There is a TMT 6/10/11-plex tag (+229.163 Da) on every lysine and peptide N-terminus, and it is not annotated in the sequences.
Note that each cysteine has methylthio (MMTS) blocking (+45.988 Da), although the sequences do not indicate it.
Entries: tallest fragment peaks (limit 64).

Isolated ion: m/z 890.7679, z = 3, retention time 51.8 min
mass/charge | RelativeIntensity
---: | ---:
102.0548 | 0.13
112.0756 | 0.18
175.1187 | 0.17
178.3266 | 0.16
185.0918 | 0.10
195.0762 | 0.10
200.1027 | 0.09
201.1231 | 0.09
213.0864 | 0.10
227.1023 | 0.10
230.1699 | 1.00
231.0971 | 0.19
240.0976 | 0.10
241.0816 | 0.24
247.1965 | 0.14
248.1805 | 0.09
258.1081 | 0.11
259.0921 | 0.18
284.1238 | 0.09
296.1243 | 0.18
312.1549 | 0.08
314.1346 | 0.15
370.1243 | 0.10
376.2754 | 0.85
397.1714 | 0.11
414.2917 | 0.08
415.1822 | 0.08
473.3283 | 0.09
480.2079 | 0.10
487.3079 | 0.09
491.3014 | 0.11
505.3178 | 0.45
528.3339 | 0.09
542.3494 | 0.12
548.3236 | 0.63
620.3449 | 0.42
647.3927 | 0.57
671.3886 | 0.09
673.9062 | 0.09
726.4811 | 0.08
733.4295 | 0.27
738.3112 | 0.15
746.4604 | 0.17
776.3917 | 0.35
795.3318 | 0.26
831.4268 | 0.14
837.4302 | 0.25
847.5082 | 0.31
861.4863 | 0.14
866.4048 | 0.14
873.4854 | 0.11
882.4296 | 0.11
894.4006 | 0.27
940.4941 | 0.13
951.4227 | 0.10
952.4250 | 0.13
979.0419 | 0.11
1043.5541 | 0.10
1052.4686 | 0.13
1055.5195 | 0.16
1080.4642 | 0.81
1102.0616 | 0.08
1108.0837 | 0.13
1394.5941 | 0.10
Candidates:
#1 CSNSAGVGEPSETTEVTVVGDK	0.99
Modifications: only the fixed ones
Calculated monoisotopic mass: 2669.2930 Da
Precursor error: -4.2 ppm
Bond coverage: 11 of 21
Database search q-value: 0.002
From protein: Myomesin-1 (Myom1, Q62234)
Measured neutral mass: 2669.282 Da
Peak assignments: E immonium 102.0548 | tag ion 230.1699 | int GEP 284.1238 | int EPS-H2O 296.1243 | int EPS 314.1346 | y1 376.2754 | int PSET 415.1822 | y2 491.3014 | y3 548.3236 | y4 647.3927 | b5 738.3112 | y5 746.4604 | b6 795.3318 | y6 847.5082 | a7 866.4048 | b7 894.4006 | b8 951.4227 | a9 1052.4686 | b9 1080.4642

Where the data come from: Source species: Mus musculus. Sample conditions: strain: C57BL/6J; material: quadriceps muscle; extract: TiO2 phosphopeptide enrichment (acetyl-lysine flow-through); sex: female; mixed groups: young, aged, aged + Corylin, pooled reference. Proteolysis was carried out with trypsin. The mass spectrometer was Orbitrap Fusion Lumos.